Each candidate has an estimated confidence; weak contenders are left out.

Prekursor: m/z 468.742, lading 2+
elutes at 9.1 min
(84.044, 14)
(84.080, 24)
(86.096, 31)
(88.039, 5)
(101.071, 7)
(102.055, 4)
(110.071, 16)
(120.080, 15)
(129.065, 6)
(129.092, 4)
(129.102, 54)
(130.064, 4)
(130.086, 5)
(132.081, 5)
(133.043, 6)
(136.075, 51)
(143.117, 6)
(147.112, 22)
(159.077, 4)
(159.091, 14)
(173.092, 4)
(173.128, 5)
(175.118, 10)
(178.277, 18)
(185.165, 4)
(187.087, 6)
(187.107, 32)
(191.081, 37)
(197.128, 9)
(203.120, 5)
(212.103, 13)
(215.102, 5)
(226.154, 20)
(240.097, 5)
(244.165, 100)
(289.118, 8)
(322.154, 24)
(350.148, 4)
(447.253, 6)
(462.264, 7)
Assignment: DVQFAGTAK (55%); alternatively something else (45%)
Annotation: 84.044 imm(Q-NH3), 84.080 imm(K-NH3), 88.039 a1, 101.071 imm(Q), 120.080 imm(F), 129.102 y1-H2O, 130.086 y1-NH3, 147.112 y1, 187.107 a2, 215.102 b2, 447.253 y5

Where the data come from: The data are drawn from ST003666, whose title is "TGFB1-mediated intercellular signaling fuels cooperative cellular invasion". Sample source (organism): Homo sapiens. Peptides were produced with trypsin as the protease. Setup: Thermo Orbitrap Fusion Lumos Tribrid, HCD.